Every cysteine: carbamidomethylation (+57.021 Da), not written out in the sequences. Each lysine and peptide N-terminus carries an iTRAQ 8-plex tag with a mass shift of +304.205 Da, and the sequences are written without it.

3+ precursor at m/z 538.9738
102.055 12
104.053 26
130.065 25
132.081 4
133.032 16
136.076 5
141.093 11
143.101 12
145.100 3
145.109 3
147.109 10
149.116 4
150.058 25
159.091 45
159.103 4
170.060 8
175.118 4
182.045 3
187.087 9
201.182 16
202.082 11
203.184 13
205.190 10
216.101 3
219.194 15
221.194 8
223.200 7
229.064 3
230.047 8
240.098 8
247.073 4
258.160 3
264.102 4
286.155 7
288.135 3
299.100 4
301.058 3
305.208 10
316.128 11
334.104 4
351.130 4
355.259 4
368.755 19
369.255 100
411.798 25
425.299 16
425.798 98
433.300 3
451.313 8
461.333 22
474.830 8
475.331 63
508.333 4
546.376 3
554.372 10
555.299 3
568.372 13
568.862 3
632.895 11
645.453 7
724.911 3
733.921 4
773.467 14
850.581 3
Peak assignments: 150.058 = y(1) | 264.102 = y(2) | 351.130 = y(3) | 369.255 = b(1)++ | 850.581 = b(2) | 425.798 = b(2)++ | 475.331 = b(3)++ | 568.372 = b(4)++ | 632.895 = b(5)++ | 247.073 = y(2)-NH3 | 334.104 = y(3)-NH3 | 724.911 = b(7)-NH3++ | 202.082 = internal SN | 316.128 = internal WE | 102.055 = imm(E) | 104.053 = imm(M) | 159.091 = imm(W) | 305.208 = tag ion
Candidate peptides:
- KIVWESNM (confident)
Modified residues: only the fixed ones
Precursor mass error: -4.0 ppm
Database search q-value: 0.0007
Neutral mass: 1613.900 Da
Residues the ladder does not order: none

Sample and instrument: Digestion was done with trypsin. The instrument in this experiment was Q Exactive.